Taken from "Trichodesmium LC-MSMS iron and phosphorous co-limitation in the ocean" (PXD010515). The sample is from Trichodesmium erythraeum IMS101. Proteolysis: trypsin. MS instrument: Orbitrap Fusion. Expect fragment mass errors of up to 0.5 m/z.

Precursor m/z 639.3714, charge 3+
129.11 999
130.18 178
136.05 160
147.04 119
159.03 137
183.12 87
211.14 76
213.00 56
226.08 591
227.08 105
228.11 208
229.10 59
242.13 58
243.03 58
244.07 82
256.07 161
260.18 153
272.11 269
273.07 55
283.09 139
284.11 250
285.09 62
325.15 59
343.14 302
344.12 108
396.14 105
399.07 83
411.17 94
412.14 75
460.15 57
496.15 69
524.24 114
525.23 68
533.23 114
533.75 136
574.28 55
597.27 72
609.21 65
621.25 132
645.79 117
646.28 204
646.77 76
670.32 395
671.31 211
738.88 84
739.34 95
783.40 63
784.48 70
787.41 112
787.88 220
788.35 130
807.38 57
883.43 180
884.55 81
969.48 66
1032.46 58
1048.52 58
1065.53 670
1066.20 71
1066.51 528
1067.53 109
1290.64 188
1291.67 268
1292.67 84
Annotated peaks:
mz,ion
147.04,y1
260.18,y2
460.15,y4
670.32,y6
783.40,y7
1065.53,y10
533.75,y10²⁺
597.27,y11²⁺
1290.64,y12
646.28,y12²⁺
739.34,y13²⁺
787.88,y14²⁺
228.11,b2
343.14,b3
129.11,y1-H2O
242.13,y2-H2O
1048.52,y10-NH3
524.24,y10-H2O²⁺
211.14,b2-NH3
325.15,b3-H2O
609.21,b5-NH3
159.03,imm. W
671.31,y6 iso1
Interpretation: VKDPWPKPGQLPLAELK
Confidence: 99%
Calculated mass: 1915.0931 Da | Precursor mass error: -0.4 ppm | Intensity explained: 47% | Bonds covered: 11 of 16 | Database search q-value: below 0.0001 | Source protein: Nitroreductase (Tery_2657, Q111H3) | Position in protein: 179-195